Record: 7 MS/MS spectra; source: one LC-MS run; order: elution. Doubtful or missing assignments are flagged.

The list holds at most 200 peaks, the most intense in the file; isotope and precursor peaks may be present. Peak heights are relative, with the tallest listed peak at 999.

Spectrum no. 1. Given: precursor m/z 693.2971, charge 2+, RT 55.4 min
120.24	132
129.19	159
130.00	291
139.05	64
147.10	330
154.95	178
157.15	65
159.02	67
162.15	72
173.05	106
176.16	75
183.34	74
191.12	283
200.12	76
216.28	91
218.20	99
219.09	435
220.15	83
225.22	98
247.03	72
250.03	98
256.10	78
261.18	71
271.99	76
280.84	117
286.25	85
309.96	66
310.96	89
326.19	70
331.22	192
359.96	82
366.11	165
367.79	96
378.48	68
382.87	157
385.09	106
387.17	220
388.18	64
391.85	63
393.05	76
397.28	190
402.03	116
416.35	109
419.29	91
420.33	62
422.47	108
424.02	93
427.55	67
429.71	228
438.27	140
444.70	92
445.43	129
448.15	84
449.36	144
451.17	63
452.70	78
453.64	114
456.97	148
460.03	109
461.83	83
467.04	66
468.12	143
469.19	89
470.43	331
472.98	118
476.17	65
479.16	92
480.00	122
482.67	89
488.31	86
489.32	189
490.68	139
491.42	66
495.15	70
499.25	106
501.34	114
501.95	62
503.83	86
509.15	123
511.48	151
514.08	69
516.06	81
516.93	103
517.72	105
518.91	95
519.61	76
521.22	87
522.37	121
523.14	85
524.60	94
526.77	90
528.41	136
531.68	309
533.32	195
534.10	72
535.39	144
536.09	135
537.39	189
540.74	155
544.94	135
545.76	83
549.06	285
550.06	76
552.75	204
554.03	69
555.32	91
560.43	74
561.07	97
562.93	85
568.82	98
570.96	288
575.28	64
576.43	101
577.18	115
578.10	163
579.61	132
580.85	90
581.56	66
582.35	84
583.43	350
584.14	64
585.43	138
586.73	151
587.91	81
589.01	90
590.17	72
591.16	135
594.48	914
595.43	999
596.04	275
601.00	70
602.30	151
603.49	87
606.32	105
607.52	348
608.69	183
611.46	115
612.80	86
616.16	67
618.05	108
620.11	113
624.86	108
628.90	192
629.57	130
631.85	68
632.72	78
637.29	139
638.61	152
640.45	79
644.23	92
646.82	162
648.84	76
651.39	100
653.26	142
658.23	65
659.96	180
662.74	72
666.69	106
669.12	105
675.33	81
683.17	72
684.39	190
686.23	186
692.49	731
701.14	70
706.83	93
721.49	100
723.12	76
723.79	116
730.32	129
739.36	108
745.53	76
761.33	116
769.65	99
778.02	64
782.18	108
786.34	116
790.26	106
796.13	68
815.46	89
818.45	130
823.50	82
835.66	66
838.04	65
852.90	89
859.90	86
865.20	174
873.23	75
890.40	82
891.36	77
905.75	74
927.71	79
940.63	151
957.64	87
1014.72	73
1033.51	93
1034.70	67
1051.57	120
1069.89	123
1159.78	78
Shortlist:
1) FAEGSGHS(ph)SDLAK (70%)
2) FAEGSGHSS(ph)DLAK (15%)
3) FAEGS(ph)GHSSDLAK (10%)
Matched peaks (first sequence): 147.10 [y1]; 191.12 [a2]; 200.12 [y2-H2O]; 218.20 [y2]; 219.09 [b2]; 331.22 [y3]; 387.17 [b4-H2O]; 533.32 [y5]; 602.30 [y6-H3PO4]; 658.23 [a7]; 684.39 [p-H2O++]; 686.23 [b7]; 739.36 [y7-H3PO4]

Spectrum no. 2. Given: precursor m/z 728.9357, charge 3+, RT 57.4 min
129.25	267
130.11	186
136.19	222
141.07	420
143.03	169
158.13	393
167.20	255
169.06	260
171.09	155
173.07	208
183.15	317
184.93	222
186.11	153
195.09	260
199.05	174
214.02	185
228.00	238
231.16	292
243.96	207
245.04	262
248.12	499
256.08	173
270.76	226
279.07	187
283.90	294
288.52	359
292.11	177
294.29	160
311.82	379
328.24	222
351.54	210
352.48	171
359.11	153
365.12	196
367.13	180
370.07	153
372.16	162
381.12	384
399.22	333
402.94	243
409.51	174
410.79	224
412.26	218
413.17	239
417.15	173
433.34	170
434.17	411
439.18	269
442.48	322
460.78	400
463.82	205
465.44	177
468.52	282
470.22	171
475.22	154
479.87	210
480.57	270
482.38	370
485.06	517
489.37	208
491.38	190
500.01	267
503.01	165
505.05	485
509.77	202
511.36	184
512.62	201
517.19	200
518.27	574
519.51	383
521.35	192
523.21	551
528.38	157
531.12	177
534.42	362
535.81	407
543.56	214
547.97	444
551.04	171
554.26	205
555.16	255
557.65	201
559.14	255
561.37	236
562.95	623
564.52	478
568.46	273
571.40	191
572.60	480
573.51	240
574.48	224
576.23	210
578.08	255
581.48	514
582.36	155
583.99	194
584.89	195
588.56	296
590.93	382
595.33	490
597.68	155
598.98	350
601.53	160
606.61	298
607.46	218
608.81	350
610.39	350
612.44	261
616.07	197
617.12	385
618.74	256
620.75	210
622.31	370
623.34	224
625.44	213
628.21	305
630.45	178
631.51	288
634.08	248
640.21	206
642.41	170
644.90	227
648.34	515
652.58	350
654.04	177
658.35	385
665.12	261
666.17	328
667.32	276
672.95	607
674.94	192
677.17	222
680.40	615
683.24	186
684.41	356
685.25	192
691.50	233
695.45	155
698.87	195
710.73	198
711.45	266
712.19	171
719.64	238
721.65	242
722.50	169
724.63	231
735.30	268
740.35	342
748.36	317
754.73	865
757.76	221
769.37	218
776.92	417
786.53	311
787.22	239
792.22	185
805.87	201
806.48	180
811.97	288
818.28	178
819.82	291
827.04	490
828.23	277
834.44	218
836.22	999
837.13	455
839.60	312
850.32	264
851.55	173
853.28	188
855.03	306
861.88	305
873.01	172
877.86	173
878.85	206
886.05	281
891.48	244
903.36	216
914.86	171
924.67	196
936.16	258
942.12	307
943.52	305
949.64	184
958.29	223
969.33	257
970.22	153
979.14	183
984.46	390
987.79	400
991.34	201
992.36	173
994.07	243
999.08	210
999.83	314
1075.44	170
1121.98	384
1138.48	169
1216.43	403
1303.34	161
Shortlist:
1) LGS(ph)EEDEEGDGHDGDEGETK (99%)
Matched peaks: 143.03 [a2]; 171.09 [b2]; 248.12 [y2]; 434.17 [y4]; 523.21 [y10++]; 608.81 [y12++]; 735.30 [y7]; 754.73 [b14++]; 811.97 [b15++]; 850.32 [y8]; 1216.43 [y12]

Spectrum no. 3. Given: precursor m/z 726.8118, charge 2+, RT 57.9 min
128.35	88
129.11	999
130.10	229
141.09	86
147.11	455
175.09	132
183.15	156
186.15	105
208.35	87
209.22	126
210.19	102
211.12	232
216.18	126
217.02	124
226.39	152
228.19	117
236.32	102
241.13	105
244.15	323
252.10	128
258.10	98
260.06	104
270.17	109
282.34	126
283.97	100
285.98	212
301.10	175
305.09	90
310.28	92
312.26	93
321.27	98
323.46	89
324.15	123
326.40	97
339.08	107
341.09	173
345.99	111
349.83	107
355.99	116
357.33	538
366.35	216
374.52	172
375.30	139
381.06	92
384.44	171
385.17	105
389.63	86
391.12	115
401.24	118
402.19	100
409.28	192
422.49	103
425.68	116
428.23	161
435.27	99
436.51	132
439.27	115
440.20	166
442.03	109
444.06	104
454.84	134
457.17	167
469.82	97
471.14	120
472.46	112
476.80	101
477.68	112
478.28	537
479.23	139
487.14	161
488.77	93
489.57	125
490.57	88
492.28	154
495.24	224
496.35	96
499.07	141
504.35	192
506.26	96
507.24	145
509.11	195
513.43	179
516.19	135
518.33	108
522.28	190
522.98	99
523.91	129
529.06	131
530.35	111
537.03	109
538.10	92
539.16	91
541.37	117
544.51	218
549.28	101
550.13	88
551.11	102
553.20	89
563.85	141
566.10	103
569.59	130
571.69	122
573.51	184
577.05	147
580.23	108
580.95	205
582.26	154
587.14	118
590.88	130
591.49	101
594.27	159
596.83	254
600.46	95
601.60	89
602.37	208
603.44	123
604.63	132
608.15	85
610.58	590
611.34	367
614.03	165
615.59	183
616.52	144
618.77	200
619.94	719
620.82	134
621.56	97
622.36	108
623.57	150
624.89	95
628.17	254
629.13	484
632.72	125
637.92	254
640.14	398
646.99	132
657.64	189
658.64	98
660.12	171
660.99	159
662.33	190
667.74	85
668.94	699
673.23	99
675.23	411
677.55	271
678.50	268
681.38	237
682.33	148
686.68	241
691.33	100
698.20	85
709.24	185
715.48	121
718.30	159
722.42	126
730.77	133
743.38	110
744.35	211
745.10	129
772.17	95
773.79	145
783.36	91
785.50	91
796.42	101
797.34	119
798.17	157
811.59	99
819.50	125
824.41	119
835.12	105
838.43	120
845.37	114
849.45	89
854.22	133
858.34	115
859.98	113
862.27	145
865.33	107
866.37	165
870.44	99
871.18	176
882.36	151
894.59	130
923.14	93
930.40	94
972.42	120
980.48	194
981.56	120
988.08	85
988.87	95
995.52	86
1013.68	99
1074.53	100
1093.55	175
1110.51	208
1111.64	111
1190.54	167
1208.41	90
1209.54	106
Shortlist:
1) KDGTSSVS(ph)SS(ph)PIK (60%)
2) KDGTSSVSS(ph)S(ph)PIK (15%)
3) KDGTSSVS(ph)S(ph)SPIK (10%)
4) something unlisted (15%)
Matched peaks (first sequence): 129.11 [y1-H2O]; 147.11 [y1]; 216.18 [a2]; 244.15 [b2]; 301.10 [b3]; 357.33 [y3]; 385.17 [b4-NH3]; 402.19 [b4]; 611.34 [y5]; 675.23 [b7]; 744.35 [b8-H3PO4]; 1209.54 [y11]

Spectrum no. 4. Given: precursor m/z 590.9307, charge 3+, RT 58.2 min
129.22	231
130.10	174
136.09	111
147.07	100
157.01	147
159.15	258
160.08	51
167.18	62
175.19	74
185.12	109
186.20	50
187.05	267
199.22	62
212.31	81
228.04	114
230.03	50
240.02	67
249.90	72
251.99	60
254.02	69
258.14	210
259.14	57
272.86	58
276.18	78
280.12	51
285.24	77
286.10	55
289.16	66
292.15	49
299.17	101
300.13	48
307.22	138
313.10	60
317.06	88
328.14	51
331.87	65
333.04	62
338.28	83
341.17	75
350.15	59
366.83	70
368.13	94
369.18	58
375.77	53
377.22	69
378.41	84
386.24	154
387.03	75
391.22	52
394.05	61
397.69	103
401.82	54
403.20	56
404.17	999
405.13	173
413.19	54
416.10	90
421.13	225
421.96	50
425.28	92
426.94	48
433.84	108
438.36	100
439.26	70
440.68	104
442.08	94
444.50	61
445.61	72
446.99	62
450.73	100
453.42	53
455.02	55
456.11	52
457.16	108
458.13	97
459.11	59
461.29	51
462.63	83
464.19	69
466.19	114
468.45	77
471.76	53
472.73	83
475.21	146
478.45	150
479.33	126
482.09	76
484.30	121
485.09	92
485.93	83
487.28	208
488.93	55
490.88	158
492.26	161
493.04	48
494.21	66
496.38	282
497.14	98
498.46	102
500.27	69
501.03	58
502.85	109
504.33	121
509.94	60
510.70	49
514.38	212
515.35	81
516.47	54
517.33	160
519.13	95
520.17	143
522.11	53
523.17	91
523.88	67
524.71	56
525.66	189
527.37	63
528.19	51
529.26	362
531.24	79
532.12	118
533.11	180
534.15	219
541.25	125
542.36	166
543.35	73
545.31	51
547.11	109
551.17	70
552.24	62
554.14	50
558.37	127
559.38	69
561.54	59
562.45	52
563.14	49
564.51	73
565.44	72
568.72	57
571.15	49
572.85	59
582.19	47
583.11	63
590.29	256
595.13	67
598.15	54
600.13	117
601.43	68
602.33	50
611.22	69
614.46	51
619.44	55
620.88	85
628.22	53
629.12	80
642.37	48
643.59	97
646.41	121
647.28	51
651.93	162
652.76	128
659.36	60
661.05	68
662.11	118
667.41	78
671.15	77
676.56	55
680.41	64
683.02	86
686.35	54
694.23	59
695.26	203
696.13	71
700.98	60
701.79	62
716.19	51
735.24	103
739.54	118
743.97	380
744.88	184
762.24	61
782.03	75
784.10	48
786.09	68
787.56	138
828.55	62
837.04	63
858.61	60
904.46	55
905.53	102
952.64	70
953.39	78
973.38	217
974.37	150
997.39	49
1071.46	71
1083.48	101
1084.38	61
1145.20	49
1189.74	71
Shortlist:
1) VSPSNSKS(ph)EEELPC(cam)K (95%)
Matched peaks: 147.07 [y1]; 159.15 [a2]; 187.05 [b2]; 307.22 [y2]; 404.17 [y3]; 405.13 [y3 isotope]; 514.38 [b10-H3PO4++]; 517.33 [y4]; 529.26 [y13+++]; 646.41 [y5]; 647.28 [y5 isotope]; 743.97 [y13-H3PO4++ or y12++]; 904.46 [y7]; 1071.46 [y8]

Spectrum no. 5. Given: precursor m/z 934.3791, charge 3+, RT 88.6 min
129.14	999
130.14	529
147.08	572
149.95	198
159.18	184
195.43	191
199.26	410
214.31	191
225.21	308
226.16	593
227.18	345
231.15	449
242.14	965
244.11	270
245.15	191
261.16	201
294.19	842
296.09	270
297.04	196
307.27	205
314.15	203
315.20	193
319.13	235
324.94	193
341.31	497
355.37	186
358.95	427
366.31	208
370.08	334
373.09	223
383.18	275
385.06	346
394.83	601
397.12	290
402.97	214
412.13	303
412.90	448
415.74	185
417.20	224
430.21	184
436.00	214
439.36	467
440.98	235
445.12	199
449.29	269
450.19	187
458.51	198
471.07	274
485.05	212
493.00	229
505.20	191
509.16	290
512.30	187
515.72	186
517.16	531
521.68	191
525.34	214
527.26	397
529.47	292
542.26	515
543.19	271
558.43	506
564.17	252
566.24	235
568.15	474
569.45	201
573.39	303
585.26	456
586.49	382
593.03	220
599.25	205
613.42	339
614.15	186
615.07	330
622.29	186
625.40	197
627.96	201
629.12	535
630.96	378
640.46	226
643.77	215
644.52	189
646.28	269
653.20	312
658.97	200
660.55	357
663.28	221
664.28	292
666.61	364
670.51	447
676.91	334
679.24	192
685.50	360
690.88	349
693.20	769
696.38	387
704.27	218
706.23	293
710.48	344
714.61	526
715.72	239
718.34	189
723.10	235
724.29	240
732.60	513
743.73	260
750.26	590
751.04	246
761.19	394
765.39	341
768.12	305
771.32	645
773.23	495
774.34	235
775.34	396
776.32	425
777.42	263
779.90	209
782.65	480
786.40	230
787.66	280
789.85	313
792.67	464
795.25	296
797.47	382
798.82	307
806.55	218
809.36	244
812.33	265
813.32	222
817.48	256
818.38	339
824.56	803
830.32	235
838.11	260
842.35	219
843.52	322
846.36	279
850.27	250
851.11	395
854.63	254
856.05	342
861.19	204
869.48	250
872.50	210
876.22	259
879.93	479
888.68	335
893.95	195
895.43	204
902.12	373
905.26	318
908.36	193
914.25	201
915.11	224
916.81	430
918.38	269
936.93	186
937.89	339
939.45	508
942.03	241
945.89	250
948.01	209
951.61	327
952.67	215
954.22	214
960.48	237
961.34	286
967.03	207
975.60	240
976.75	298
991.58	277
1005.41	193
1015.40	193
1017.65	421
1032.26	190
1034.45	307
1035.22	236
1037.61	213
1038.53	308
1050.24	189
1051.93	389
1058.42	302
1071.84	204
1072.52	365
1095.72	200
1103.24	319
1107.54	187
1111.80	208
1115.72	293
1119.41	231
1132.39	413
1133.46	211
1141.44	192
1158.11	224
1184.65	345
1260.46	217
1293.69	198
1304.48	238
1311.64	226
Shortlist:
1) SRGS(ph)FGASNNGDGDDDDDDGPKFTFK (50%)
2) SRGSFGAS(ph)NNGDGDDDDDDGPKFTFK (35%)
3) S(ph)RGSFGASNNGDGDDDDDDGPKFTFK (10%)
Matched peaks (first sequence): 147.08 [y1]; 244.11 [b2]; 294.19 [y2]; 415.74 [b8++]; 509.16 [b11-H3PO4++]; 542.26 [y4]; 558.43 [b11++]; 786.40 [y14++]; 824.56 [y7]; 830.32 [b8]; 846.36 [b9-H3PO4]; 872.50 [y16++]; 902.12 [p-H3PO4+++]; 939.45 [y8]; 1058.42 [b10]; 1304.48 [b14-H3PO4]

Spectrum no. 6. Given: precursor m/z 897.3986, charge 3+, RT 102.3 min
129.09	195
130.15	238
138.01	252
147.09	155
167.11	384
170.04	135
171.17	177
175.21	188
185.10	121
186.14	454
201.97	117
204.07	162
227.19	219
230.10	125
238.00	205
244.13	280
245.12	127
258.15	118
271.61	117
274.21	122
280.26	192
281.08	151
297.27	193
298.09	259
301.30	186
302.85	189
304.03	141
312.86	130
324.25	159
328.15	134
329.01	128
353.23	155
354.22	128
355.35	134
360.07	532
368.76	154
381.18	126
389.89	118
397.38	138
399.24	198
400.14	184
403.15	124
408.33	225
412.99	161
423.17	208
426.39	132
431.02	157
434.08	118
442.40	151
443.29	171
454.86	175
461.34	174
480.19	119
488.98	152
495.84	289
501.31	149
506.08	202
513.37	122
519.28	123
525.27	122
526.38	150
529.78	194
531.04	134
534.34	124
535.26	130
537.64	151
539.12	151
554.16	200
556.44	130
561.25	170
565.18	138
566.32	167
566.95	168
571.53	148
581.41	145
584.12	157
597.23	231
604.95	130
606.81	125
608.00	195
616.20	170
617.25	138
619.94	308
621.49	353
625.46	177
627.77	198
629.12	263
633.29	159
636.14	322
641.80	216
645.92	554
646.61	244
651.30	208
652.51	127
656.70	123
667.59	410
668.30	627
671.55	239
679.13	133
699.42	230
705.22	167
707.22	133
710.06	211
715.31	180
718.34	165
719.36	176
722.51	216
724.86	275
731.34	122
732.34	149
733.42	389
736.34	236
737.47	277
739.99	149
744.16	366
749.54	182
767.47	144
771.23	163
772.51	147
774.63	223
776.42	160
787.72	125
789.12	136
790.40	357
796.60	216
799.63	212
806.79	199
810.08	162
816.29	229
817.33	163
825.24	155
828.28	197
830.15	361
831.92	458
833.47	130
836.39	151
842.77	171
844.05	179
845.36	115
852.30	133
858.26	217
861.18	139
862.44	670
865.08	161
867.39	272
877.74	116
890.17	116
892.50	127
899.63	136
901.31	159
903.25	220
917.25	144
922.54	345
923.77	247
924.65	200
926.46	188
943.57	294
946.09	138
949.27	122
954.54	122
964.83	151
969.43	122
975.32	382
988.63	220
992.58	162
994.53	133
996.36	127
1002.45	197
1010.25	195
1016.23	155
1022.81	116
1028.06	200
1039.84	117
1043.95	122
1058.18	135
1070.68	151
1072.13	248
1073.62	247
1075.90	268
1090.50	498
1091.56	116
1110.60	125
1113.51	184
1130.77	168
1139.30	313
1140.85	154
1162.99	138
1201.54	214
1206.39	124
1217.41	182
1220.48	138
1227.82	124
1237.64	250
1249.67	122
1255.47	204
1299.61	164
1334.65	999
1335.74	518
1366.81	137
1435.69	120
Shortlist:
1) ANSSTSS(ph)ENPSLTPFDIESNNDRK (25%)
2) ANS(ph)STSSENPSLTPFDIESNNDRK (20%)
3) ANSS(ph)TSSENPSLTPFDIESNNDRK (20%)
4) ANSSTS(ph)SENPSLTPFDIESNNDRK (15%)
5) something unlisted (20%)
Matched peaks (first sequence): 147.09 [y1]; 186.14 [b2]; 360.07 [b4]; 461.34 [b5]; 718.34 [y12++ or b14-H2O++]; 733.42 [y6]; 744.16 [y19+++]; 862.44 [y7]; 975.32 [y8]; 988.63 [y17++]; 1072.13 [y18++]; 1090.50 [y9]; 1091.56 [y9 isotope]; 1237.64 [y10]; 1255.47 [b12]; 1334.65 [y11]; 1335.74 [y11 isotope]; 1435.69 [y12]

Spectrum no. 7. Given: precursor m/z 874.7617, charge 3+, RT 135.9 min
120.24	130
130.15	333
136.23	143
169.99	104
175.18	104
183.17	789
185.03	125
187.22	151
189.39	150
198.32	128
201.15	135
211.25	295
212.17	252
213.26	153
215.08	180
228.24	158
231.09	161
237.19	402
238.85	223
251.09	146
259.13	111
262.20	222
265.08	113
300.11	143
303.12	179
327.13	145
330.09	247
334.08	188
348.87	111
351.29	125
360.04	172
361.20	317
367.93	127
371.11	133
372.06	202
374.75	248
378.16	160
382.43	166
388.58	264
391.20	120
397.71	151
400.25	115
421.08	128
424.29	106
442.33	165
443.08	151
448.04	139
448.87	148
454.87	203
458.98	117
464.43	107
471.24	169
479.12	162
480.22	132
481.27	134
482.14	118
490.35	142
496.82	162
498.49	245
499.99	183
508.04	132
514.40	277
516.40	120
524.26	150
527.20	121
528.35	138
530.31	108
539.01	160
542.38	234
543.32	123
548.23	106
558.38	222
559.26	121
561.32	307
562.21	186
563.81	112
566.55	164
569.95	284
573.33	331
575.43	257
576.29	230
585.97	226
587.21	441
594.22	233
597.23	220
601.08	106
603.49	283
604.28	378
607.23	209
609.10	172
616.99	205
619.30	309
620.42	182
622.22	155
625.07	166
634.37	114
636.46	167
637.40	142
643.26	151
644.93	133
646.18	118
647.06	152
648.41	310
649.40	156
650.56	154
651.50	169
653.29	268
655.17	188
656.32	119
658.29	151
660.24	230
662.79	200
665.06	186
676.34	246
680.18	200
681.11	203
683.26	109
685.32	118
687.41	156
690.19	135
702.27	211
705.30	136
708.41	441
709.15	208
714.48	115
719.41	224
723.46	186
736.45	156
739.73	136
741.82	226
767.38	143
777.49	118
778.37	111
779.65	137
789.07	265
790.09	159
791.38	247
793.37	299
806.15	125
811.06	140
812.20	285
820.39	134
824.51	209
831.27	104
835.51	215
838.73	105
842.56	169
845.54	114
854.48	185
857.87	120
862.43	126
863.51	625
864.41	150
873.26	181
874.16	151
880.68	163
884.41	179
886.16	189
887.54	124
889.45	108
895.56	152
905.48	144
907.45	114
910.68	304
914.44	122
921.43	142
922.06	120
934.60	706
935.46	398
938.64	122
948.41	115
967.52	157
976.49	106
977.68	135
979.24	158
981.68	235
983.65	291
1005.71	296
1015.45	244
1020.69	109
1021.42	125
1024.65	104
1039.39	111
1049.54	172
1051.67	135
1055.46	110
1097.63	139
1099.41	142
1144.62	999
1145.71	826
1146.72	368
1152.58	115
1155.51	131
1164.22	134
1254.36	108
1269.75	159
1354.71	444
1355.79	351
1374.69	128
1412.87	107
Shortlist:
1) TYS(ph)FSSSVSGNAPLPLASQSSLVSR (30%)
2) T(ph)YSFSSSVSGNAPLPLASQSSLVSR (25%)
3) TYSFSS(ph)SVSGNAPLPLASQSSLVSR (15%)
4) TYSFS(ph)SSVSGNAPLPLASQSSLVSR (10%)
5) something unlisted (20%)
Matched peaks (first sequence): 175.18 [y1]; 237.19 [a2]; 262.20 [y2]; 265.08 [b2]; 334.08 [b3-H3PO4]; 361.20 [y3]; 561.32 [y5]; 648.41 [y6]; 649.40 [y6 isotope]; 683.26 [b13++]; 863.51 [y8]; 864.41 [y8 isotope]; 934.60 [y9]; 1099.41 [b11-H3PO4]; 1144.62 [y11]; 1145.71 [y11 isotope]; 1354.71 [y13]; 1355.79 [y13 isotope]

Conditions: Taxon: Saccharomyces cerevisiae. Digested with trypsin. Spectrometer: Orbitrap Fusion Lumos. MS2 resolution: low (0.5 m/z tolerance).